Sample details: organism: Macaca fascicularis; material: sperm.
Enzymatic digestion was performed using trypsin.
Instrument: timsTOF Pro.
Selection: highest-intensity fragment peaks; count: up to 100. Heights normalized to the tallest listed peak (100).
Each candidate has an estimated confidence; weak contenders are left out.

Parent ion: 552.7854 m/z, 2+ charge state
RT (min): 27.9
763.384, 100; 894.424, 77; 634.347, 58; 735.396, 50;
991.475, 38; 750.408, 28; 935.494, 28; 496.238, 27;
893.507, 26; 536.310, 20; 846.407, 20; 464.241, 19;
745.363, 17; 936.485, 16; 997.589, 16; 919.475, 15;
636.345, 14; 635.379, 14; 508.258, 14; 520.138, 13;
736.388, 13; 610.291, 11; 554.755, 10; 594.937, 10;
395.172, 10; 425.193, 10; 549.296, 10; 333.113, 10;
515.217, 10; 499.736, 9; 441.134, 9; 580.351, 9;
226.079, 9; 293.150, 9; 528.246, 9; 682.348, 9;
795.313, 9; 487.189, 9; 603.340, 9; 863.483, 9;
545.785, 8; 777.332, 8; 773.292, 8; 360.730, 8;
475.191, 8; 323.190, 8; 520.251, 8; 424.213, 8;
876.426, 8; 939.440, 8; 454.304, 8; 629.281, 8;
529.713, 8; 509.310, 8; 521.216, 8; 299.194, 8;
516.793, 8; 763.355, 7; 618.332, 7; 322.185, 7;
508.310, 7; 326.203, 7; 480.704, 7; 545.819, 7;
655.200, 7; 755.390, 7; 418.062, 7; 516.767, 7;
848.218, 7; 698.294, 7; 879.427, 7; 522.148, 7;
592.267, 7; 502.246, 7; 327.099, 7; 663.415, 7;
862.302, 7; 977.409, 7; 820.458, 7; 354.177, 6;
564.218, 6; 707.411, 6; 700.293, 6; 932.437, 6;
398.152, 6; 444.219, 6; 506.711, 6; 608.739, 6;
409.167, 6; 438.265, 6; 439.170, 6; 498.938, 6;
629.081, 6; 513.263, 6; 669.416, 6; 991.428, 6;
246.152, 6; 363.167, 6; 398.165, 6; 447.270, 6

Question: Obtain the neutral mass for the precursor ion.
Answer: Subtract 1.00728 from the m/z and multiply the result by 2: 1103.556 Da.

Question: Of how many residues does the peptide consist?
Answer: The peptide is 10 residues long.

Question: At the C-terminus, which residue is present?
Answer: Arginine, symbol R.

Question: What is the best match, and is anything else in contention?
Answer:
1. IPMEGLTTSR (99%)

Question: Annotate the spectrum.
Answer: 763.384 [y7], 894.424 [y8], 634.347 [y6], 991.475 [y9], 496.238 [y9++], 464.241 [y4], 528.246 [b5]